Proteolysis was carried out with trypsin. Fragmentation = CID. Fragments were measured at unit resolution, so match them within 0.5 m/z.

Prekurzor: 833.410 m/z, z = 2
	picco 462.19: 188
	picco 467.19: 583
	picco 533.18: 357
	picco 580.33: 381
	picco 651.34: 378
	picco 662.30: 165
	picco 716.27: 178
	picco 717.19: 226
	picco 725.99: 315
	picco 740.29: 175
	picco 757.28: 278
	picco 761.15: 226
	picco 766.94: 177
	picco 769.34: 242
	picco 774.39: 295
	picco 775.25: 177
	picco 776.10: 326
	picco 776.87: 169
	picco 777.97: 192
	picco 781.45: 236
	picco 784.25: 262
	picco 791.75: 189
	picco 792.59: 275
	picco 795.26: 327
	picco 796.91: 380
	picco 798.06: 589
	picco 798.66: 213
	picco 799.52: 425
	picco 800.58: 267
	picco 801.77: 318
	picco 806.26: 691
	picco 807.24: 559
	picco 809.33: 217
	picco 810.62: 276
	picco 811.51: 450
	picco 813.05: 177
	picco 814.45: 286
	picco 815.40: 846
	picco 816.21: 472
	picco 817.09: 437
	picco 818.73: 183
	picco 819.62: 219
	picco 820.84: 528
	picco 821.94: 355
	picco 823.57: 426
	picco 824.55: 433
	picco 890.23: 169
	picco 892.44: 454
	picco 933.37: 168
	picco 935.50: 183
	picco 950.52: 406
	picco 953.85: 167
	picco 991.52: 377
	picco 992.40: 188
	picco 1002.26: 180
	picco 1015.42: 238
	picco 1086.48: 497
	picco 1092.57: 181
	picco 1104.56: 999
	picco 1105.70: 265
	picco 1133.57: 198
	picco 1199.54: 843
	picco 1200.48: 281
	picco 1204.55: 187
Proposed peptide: NFNSVLVDLMAETGR (0.80); else DLESEAALWALYER (0.10)
Observed mass: 1664.805 Da
Peak labels under the best match: 1104.56 -> y10, 892.44 -> y8, 824.55 -> precursor-H2O 2+, 991.52 -> y9, 533.18 -> y5, 774.39 -> b7, 1105.70 -> y10 isotope, 1133.57 -> b10, 992.40 -> y9 isotope, 462.19 -> y4, 1204.55 -> b11, 775.25 -> b7 isotope